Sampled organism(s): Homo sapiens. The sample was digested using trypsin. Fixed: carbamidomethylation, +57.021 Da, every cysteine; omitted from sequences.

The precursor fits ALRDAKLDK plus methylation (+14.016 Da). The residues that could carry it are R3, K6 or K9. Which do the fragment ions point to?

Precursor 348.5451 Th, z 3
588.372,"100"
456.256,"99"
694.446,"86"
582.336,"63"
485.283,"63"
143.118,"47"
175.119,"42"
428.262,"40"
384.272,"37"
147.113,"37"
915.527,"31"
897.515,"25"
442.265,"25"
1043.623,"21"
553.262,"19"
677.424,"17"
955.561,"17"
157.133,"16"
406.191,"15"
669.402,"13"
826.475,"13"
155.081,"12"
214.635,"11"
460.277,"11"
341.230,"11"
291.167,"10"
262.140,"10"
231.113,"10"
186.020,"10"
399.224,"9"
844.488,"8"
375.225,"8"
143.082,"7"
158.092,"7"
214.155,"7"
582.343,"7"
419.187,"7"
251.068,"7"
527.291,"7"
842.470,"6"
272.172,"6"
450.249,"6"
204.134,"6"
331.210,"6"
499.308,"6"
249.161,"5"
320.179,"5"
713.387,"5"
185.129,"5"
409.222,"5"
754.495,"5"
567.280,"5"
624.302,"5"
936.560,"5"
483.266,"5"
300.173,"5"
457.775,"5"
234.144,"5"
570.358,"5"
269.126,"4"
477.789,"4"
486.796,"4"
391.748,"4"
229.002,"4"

Site = K6; peptide = ALRDAK(me)LDK. Looking at b3 at 341.230, b4 at 456.256 and y5 at 588.372, the match is with K6, not with R3. On the basis of y1 at 147.113, b6 at 669.402 and b8 at 897.515, the site that fits is K6, not K9.

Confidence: strong, 90%
Interpreted peaks: 588.372 -> y5 | 456.256 -> b4 | 485.283 -> int(RDAK(me)) | 428.262 -> a4 | 147.113 -> y1 | 897.515 -> b8 | 442.265 -> int(DAK(me)L) | 1043.623 -> parent | 955.561 -> y8-NH3 | 157.133 -> a2 | 669.402 -> b6 | 341.230 -> b3 | 262.140 -> y2 | 375.225 -> y3 | 527.291 -> b5 | 842.470 -> y7-NH3 | 185.129 -> b2 | 570.358 -> y5-H2O | 477.789 -> y8-H2O++ | 486.796 -> y8++ | 391.748 -> b7++